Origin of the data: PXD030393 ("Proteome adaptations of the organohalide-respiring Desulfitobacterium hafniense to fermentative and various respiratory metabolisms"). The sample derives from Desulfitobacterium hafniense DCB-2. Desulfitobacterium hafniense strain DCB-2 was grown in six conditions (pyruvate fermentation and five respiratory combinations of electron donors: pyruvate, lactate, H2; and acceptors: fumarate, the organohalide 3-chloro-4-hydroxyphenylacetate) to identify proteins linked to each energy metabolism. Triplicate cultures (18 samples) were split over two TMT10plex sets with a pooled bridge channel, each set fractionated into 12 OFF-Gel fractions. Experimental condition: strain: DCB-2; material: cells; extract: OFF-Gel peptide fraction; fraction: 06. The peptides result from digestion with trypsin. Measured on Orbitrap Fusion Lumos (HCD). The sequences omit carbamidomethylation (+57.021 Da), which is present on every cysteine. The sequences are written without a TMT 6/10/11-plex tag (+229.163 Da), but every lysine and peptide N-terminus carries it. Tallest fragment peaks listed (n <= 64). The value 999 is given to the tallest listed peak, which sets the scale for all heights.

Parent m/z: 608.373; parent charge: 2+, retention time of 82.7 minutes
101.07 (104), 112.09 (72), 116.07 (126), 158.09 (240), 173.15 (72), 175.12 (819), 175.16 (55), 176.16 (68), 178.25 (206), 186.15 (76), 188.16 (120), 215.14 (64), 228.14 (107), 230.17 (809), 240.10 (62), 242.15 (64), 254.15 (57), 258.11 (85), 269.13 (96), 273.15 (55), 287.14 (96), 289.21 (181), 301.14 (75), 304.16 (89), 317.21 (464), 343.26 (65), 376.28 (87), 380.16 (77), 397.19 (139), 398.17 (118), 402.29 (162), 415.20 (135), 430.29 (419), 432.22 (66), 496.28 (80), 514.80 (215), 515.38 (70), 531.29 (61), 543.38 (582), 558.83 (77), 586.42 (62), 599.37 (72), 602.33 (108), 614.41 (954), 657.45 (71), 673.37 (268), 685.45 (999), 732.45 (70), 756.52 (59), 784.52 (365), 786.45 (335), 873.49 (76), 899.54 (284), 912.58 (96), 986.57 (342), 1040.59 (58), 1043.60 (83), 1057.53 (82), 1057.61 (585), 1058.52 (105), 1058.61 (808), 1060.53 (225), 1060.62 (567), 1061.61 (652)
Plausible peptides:
1. SLLAAVQER, probability 99%
PTMs: only the fixed ones
Explained intensity: 60%
Bond coverage: 8 of 8
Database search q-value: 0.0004
Protein: CoA-substrate-specific enzyme activase (Dhaf_2933, B8FYN3)
Location: 977-985
Protein's organism: Desulfitobacterium hafniense
Measured neutral mass: 1214.731 Da
Residues whose order the peaks leave open: none
Fragment assignments: Imm-Q at 101.07, Imm-R-17 at 112.09, y1-17 at 158.09, y1 at 175.12, internal VQ at 228.14, whole tag at 230.17, internal QE-18 at 240.10, internal AAV at 242.15, internal QE at 258.11, y2-17 at 287.14, a1 at 289.21, y2 at 304.16, b1 at 317.21, a2 at 402.29, y3-17 at 415.20, b2 at 430.29, y3 at 432.22, a3 at 515.38, y4 at 531.29, b3 at 543.38, a4 at 586.42, p-18^2 at 599.37, y5 at 602.33, b4 at 614.41, a5 at 657.45, y6 at 673.37, b5 at 685.45, a6 at 756.52, b6 at 784.52, y7 at 786.45, y8 at 899.54, b7 at 912.58